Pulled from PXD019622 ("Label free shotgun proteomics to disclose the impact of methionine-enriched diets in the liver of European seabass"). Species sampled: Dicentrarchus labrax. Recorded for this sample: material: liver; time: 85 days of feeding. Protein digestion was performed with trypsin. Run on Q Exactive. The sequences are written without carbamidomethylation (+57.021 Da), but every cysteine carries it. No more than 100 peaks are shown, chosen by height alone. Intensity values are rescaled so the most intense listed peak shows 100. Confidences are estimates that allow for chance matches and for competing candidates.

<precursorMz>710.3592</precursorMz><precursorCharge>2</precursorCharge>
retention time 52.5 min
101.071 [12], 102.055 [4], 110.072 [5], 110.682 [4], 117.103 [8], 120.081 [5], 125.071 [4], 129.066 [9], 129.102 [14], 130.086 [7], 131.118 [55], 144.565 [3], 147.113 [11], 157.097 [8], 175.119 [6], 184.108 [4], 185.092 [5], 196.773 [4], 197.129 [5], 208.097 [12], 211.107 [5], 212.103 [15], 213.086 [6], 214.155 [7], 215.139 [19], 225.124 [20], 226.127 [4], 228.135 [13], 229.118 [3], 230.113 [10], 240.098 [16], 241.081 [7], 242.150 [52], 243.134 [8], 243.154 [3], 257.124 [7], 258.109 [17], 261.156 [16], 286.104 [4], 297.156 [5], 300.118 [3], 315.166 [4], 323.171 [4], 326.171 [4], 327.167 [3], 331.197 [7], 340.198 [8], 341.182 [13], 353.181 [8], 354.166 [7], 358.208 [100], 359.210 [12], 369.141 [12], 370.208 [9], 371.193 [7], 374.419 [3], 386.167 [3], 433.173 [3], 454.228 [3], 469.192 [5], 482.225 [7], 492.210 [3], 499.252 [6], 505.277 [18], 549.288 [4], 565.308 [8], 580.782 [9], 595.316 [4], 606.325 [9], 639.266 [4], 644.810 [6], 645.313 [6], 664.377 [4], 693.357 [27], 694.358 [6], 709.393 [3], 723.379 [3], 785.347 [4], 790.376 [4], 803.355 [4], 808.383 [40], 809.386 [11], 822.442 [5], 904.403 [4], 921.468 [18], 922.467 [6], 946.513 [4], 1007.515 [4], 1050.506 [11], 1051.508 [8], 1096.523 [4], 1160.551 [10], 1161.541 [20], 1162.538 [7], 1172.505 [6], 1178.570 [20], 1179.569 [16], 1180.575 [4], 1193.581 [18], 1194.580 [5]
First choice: LQQEIDSTFPNK
Reliability: 99%
Elemental formula: C62H98N16O22 | Error: -0.2 ppm | Bond coverage: 10 of 11 | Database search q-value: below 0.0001 | Residues the ladder does not order: L1-Q2
Fragment ions: Imm-Q = 101.071, Imm-E = 102.055, Imm-F = 120.081, y1-H2O = 129.102, y1-NH3 = 130.086, y1 = 147.113, PN-CO internal = 184.108, PN internal = 212.103, a2 = 214.155, EI-CO internal = 215.139, b2-NH3 = 225.124, b2-NH3 isotope = 226.127, ID internal = 229.118, QE-CO internal = 230.113, QE-H2O internal = 240.098, b2 = 242.150, EI internal = 243.134, b2 isotope = 243.154, QQ internal = 257.124, QE internal = 258.109, y2 = 261.156, y3-H2O = 340.198, y3-NH3 = 341.182, b3-NH3 = 353.181, y3 = 358.208, y3 isotope = 359.210, b3 = 370.208, QEI internal = 371.193, QQE internal = 386.167, b4-NH3 = 482.225, b4 = 499.252, y4 = 505.277, y10-H2O++ = 580.782, y5 = 606.325, y11-H2O++ = 644.810, y11-H2O++ isotope = 645.313, y6 = 693.357, y6 isotope = 694.358, y7-H2O = 790.376, y7 = 808.383, y7 isotope = 809.386, y8 = 921.468, y8 isotope = 922.467, y9 = 1050.506, y9 isotope = 1051.508, y10-H2O = 1160.551, y10-NH3 = 1161.541, y10-NH3 isotope = 1162.538, y10 = 1178.570, y10 isotope = 1179.569, y10 2nd isotope = 1180.575
Probably mixed in: VQPSDTEVAGYVR (2+), giving y1 = 175.119, b2 = 228.135, y5 = 565.308, y6 = 664.377, y10 = 1096.523, y11 = 1193.581